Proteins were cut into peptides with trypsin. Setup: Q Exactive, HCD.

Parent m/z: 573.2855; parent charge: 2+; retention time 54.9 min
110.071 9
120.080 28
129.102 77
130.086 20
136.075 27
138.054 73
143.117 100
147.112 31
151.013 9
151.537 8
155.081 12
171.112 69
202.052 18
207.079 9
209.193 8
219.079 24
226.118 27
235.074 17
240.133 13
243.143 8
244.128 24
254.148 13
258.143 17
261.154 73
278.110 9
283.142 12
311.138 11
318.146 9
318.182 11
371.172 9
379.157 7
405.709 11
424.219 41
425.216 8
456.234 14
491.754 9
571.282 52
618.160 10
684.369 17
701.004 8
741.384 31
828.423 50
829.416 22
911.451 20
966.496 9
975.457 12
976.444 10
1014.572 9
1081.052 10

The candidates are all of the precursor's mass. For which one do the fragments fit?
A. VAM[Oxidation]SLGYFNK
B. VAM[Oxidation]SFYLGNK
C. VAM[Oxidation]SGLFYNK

Option C. Series b and y, matched ions: 8 for A, 8 for B and 10 for C.

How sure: 99%
Marked peaks:
- imm(F), 120.080
- y1-H2O+, 129.102
- y1-NH3+, 130.086
- imm(Y), 136.075
- a2+, 143.117
- y1+, 147.112
- b2+, 171.112
- internal-M[Oxidation]S-CO, 207.079
- internal-AM[Oxidation], 219.079
- internal-M[Oxidation]S, 235.074
- internal-SGL-H2O, 240.133
- y2-H2O+, 243.143
- y2-NH3+, 244.128
- b3-CH4SO+, 254.148
- internal-SGL, 258.143
- y2+, 261.154
- internal-YN, 278.110
- internal-FY-CO, 283.142
- internal-FY, 311.138
- b3+, 318.146
- internal-GLF, 318.182
- y7-H2O++, 405.709
- y3+, 424.219
- y4+, 571.282
- y5+, 684.369
- y6+, 741.384
- y7+, 828.423
- y8+, 975.457